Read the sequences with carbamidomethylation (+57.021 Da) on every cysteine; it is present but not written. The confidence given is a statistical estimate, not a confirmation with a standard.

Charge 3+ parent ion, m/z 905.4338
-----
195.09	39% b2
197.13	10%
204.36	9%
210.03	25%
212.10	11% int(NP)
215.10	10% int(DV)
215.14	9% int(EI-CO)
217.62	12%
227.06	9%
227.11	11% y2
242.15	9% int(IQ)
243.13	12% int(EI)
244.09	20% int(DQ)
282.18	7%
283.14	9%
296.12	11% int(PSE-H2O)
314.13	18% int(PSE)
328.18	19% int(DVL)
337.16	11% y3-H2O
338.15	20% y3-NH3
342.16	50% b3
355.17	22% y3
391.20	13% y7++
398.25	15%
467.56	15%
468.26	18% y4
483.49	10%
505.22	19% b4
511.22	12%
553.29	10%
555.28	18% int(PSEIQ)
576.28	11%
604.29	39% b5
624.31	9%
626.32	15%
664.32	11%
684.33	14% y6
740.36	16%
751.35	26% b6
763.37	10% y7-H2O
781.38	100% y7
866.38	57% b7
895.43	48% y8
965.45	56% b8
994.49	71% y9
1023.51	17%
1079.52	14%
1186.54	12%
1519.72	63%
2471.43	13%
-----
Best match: GHFYVFDVLDQDGNIVNPSEIQAH
P(correct): 99%
Other possibilities: n/a
Mods: none | Share of listed intensity explained: 70% | Bond coverage: 14 of 23 | Protein match: Carnitine O-palmitoyltransferase 2, mitochondrial (Cpt2, P52825) | Position in protein: 249-272 | Organism: Mus musculus | Precursor neutral mass: 2713.280 Da | Specificity: one end was not made by the enzyme | Stretches of unproven order: G1-H2, L9-I15, S19-E20, A23-H24

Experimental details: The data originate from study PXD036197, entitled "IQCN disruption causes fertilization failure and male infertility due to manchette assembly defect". Organism of origin: Mus musculus. The sample: strain: C57BL/6J; material: testis; time: 8 weeks of age; extract: calmodulin immunoprecipitation eluate. Protein cleavage by trypsin. Spectra from Q Exactive HF. Fragment peaks have been charge-reduced to 1+ wherever their charge could be determined.